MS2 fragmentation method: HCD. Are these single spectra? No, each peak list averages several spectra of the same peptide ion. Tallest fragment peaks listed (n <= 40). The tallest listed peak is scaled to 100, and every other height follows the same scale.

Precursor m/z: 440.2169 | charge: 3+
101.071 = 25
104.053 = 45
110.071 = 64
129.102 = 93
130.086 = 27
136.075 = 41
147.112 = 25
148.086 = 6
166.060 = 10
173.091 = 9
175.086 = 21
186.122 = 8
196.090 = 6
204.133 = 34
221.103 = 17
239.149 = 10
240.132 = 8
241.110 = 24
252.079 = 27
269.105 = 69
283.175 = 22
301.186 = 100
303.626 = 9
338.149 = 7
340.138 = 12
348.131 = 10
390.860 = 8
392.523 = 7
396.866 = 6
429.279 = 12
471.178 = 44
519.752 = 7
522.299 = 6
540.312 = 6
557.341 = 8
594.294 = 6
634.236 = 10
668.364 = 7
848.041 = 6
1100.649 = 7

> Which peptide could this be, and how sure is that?
MHW(+15.99)YQQKPGK - 0.99

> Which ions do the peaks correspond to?
101.071 -> imm. Q, 104.053 -> imm. M, 110.071 -> imm. H, 129.102 -> y1-H2O, 130.086 -> y1-NH3, 136.075 -> imm. Y, 147.112 -> y1, 186.122 -> y2-H2O, 204.133 -> y2, 241.110 -> a2, 269.105 -> b2, 283.175 -> y3-H2O, 301.186 -> y3, 340.138 -> internal HW(+15.99), 429.279 -> y4, 471.178 -> b3, 540.312 -> y5-NH3, 557.341 -> y5, 594.294 -> y9²⁺, 634.236 -> b4, 668.364 -> y6-NH3

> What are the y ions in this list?
y1, y2, y3, y4, y5 and y9.

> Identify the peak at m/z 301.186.
For m/z 301.186, the assignment is y3: the last 3 residues (PGK), charge 1+.